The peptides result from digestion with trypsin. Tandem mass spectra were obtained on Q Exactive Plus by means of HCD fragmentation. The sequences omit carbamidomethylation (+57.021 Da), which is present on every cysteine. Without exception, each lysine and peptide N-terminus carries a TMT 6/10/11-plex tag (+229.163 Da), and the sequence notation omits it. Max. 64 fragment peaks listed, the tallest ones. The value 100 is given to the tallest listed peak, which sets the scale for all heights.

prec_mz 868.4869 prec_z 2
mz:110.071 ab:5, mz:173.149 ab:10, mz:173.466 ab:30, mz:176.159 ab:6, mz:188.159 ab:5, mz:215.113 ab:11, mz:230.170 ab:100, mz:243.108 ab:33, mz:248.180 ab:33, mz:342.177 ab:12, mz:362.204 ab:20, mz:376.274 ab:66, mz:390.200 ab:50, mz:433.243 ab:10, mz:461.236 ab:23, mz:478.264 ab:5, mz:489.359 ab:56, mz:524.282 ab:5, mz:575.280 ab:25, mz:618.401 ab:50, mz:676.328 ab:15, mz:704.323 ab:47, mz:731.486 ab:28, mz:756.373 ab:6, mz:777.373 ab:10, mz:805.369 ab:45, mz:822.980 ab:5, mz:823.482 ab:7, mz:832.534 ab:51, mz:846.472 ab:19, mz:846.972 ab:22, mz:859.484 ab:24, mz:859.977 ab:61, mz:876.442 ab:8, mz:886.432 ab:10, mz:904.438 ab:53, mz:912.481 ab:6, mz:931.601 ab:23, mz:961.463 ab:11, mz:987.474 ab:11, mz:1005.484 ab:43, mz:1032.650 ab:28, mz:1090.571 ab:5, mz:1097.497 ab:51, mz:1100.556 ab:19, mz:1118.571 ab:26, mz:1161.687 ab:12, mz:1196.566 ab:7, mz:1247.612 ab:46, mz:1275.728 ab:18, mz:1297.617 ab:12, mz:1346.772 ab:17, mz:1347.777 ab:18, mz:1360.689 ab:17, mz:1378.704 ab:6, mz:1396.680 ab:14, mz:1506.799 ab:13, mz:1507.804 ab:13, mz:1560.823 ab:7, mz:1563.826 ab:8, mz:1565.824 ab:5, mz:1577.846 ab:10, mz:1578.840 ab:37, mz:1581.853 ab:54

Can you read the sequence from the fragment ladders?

The 2+ precursor at m/z 868.4869 corresponds to a neutral mass of 1734.959 Da.

The y-ion series, read from the C-terminus, with a start of 19.018 (water plus a proton):
y1 376.274: +357.256 = K(+229.16)
y2 489.359: +113.085 = L/I
y3 618.401: +129.042 = E
y4 731.486: +113.085 = L/I
y5 832.534: +101.048 = T
y6 931.601: +99.067 = V
y7 1032.650: +101.049 = T
y8 1161.687: +129.037 = E
y9 1275.728: +114.041 = N
y10 1346.772: +71.044 = A
MH+ - last y ion: 389.19 = C(+57.02) with the terminal +229.16

b series, reading in from the N-terminus, initial value a proton (1.007):
b1 390.200: +389.193 = C(+57.02) with the terminal +229.16
b2 461.236: +71.036 = A
b3 575.280: +114.044 = N
b4 704.323: +129.043 = E
b5 805.369: +101.046 = T
b6 904.438: +99.069 = V
b7 1005.484: +101.046 = T
b8 1118.571: +113.087 = L/I
b9 1247.612: +129.041 = E
b10 1360.689: +113.077 = L/I
Last b ion to whole peptide (MH+, less water): 357.27 = K(+229.16)

Peptide: CANETVTIELK | calculated mass: 1734.959 Da. These steps cannot tell L from I.

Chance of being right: 0.99
Fragment ions: 230.170 is intact tag; 362.204 is a1; 376.274 is y1; 390.200 is b1; 433.243 is a2; 461.236 is b2; 489.359 is y2; 575.280 is b3; 618.401 is y3; 676.328 is a4; 704.323 is b4; 731.486 is y4; 777.373 is a5; 805.369 is b5; 832.534 is y5; 859.484 is p-H2O^2; 859.977 is p-NH3^2; 876.442 is a6; 886.432 is b6-H2O; 904.438 is b6; 931.601 is y6; 987.474 is b7-H2O; 1005.484 is b7; 1032.650 is y7; 1090.571 is a8; 1100.556 is b8-H2O; 1118.571 is b8; 1161.687 is y8; 1247.612 is b9; 1275.728 is y9; 1346.772 is y10; 1347.777 is y10+i; 1360.689 is b10